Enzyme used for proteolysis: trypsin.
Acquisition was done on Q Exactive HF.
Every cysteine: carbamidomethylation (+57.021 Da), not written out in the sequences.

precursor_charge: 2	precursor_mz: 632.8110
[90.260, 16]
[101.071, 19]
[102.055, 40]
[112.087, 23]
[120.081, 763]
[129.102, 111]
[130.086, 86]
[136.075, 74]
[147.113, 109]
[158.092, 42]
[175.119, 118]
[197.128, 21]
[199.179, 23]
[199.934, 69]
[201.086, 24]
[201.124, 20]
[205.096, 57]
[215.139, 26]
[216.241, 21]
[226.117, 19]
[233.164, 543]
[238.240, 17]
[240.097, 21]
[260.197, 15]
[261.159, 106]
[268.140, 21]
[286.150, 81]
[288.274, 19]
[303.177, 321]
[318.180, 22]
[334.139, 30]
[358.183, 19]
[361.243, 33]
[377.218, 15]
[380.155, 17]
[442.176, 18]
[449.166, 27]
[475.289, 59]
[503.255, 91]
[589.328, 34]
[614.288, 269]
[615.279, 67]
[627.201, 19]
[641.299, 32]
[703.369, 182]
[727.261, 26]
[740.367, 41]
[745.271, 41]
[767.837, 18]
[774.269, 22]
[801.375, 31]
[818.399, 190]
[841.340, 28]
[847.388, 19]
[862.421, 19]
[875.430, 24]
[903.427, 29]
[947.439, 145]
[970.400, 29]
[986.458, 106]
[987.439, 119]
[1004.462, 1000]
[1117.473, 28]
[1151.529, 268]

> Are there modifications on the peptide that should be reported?
The answer is no.

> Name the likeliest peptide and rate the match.
IFGEDNNNTIK
P(correct): 0.99
Also possible: n/a

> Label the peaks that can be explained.
m/z 1004.46: y9
m/z 120.08: imm(F)
m/z 233.16: a2
m/z 1151.53: y10
m/z 818.40: y7
m/z 703.37: y6
m/z 947.44: y8
m/z 987.44: y9-NH3
m/z 129.10: y1-H2O
m/z 147.11: y1
m/z 261.16: b2
m/z 986.46: y9-H2O
m/z 130.09: y1-NH3
m/z 475.29: y4
m/z 205.10: FG internal
m/z 102.06: imm(E)
m/z 589.33: y5
m/z 361.24: y3
m/z 801.38: y7-NH3
m/z 334.14: FGE internal
m/z 449.17: FGED internal
m/z 215.14: TI internal
m/z 318.18: b3
m/z 197.13: TI-H2O internal
m/z 260.20: y2